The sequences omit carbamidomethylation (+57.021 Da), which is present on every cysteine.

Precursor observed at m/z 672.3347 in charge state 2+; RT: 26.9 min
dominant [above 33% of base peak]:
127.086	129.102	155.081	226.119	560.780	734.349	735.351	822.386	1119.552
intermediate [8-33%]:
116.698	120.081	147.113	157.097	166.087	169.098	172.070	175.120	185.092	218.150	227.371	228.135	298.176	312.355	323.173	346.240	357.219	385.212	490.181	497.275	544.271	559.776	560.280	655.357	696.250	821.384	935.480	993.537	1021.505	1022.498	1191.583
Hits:
1. GPAPSLSPGSSCVK (good)
Monoisotopic mass: 1342.6551 Da | Explained intensity: 44% | Bond coverage: 6 of 13 | Source protein: Tetraspanin-10 (TSPAN10, Q9H1Z9) | Neutral mass: 1342.655 Da | Residues whose order the peaks leave open: G1-P2, S5-L6, P8-V13
What each peak is: a2 (127.086); y1-H2O (129.102); y1 (147.113); b2 (155.081); b3 (226.119); PSL internal (298.176); b4 (323.173); y11^2+ (559.776); y7 (734.349); y8 (821.384); y10 (1021.505)

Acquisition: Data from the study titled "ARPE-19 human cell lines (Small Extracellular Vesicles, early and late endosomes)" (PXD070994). The sample comes from Homo sapiens. Digestion was done with trypsin. Run on Q Exactive HF.